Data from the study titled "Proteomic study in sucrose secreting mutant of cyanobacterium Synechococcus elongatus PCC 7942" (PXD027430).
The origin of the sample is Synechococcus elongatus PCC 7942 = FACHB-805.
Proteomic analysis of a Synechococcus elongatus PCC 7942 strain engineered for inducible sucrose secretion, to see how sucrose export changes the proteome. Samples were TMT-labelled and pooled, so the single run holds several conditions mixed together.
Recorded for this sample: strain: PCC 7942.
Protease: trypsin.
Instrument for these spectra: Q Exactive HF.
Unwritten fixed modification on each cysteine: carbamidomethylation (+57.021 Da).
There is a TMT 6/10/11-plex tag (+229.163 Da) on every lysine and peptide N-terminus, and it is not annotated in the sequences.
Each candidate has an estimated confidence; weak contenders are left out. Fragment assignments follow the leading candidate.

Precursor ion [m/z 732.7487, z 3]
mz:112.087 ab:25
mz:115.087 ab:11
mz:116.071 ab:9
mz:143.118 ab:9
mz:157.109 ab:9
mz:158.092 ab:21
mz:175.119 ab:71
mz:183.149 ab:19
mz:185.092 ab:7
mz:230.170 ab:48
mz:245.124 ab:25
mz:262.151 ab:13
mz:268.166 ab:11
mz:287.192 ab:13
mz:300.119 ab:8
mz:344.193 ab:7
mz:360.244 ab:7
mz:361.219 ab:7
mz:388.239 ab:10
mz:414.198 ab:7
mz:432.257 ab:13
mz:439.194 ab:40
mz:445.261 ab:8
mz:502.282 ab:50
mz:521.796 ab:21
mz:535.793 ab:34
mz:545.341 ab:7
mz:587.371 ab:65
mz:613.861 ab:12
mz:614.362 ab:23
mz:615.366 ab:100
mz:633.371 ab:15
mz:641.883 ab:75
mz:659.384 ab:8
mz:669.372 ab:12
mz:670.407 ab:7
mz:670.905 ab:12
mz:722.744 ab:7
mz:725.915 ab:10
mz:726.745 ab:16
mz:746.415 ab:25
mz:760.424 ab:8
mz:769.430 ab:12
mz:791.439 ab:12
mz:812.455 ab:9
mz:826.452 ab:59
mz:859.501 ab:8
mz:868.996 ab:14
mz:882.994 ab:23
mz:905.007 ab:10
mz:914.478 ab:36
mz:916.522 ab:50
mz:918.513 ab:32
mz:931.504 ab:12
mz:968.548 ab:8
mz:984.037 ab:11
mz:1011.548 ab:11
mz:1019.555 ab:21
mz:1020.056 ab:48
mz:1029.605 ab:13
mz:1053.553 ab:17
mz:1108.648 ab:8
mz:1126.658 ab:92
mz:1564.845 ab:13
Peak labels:
- 175.12: y1 +R
- 262.15: y2 +S
- 361.22: y3 +V
- 432.26: y4 +A
- 545.34: y5 +L
- 659.38: y6 +N
- 746.42: y7 +S
- 859.50: y8 +I
- 916.52: y9 +G
- 1029.61: y10 +I
- 1126.66: y11 +P
- 641.88: y12^2+ +R
- 791.44: y15^2+ +PSD
- 905.01: y18^2+ +GGL
- 287.19: b1 +G
- 388.24: b2 +T
- 445.26: b3 +G
- 502.28: b4 +G
- 615.37: b5 +L
- 914.48: b8 +PSD
- 535.79: b9^2+ +R
- 669.37: b12^2+ +PIG
- 725.92: b13^2+ +I
- 769.43: b14^2+ +S
- 826.45: b15^2+ +N
- 882.99: b16^2+ +L
- 918.51: b17^2+ +A
- 157.11: y1-H2O
- 158.09: y1-NH3
- 245.12: y2-NH3
- 344.19: y3-NH3
- 1108.65: y11-H2O
- 633.37: y12-NH3^2+
- 1564.85: y15-NH3
- 1053.55: b9-NH3
- 760.42: b14-H2O^2+
- 360.24: a2
- 587.37: a5
- 726.75: precursor-H2O^3+
- 185.09: internal PS
- 268.17: internal GLP
- 300.12: internal PSD
- 112.09: immonium R-NH3
- 230.17: tag ion
Candidate peptides: {"GTGGLPSDRPIGISNLAVSR": "99%"}
Mods: only the fixed ones | Elemental formula: C91[13C]4H163N28[15N]O30 | Share of listed intensity explained: 78% | Cleavages seen: 17 of 19 | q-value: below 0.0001 | Source protein: Uncharacterized protein (Synpcc7942_1434, Q31NA5) | Taxon: Synechococcus elongatus | Measured neutral mass: 2195.224 Da